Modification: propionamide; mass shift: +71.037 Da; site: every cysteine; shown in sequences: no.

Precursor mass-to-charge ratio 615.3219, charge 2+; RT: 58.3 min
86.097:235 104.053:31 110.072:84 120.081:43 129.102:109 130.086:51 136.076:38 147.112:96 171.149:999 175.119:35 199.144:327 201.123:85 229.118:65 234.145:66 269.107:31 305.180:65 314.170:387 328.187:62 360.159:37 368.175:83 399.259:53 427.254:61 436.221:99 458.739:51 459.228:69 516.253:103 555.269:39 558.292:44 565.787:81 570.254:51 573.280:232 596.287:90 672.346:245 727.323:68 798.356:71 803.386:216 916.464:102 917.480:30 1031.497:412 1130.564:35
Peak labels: y1 +K (147.112); y2 +S (234.145); y3 +A (305.180); y4 +M (436.221); y5 +H (573.280); y6 +V (672.346); y7 +M (803.386); y8 +L (916.464); y8++ (458.739); y9 +D (1031.497); y9++ (516.253); y10 +V (1130.564); y10++ (565.787); b2 +VV (199.144); b3 +D (314.170); b4 +L (427.254); b5 +M (558.292); y1-H2O (129.102); y1-NH3 (130.086); y5-H2O (555.269); a2 (171.149); a4 (399.259); int. DL-CO (201.123); int. DL (229.118); int. HM (269.107); int. VDL (328.187); int. DLM (360.159); int. MVH (368.175); int. VDLM (459.228); Imm-L/I (86.097); Imm-M (104.053); Imm-H (110.072)
Top candidate: VVDLMVHMASK (almost certain, 99%)
Modifications: none; Elemental formula: C53H92N14O15S2; Monoisotopic mass: 1228.6308 Da; Protein match: Glyceraldehyde-3-phosphate dehydrogenase (GAPDH, P10096); Organism: Bos taurus

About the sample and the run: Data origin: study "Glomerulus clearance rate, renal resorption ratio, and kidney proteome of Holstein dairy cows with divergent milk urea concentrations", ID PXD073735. Species: Bos taurus. Conditions of this sample: strain: German Holstein; material: kidney cortex and medulla; medium: total mixed ration, 15% crude protein. Proteolysis: trypsin. Mass spectrometer used: Q Exactive HF.